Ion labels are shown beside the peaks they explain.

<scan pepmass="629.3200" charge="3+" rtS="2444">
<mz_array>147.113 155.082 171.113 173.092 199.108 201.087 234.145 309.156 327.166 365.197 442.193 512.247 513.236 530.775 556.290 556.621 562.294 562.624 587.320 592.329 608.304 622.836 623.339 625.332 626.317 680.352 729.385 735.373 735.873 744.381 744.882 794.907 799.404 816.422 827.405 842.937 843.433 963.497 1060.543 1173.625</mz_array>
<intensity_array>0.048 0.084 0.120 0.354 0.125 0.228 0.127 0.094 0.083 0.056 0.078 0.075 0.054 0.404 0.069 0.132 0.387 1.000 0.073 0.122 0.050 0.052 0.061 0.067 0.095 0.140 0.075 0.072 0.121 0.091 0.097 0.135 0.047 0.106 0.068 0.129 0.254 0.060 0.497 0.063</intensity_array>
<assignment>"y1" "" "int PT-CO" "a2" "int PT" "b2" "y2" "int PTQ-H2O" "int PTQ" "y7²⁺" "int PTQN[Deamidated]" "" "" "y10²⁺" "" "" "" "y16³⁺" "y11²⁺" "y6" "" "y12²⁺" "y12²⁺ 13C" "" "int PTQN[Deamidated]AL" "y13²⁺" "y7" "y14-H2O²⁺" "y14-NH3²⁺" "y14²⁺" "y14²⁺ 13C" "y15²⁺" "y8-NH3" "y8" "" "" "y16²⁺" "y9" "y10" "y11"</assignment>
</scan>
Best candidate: AEPTQN[Deamidated]ALPFSHSSAISK
Conf.: 0.85
Elemental formula: C82H128N22O29
Backbone bonds with an ion: 13 of 17
Protein: Homer protein homolog 1 (HOMER1, Q86YM7)
Species: Homo sapiens
Neutral mass: 1884.938 Da

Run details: The sample derives from Homo sapiens. Protease used: trypsin. Precursors were fragmented using HCD.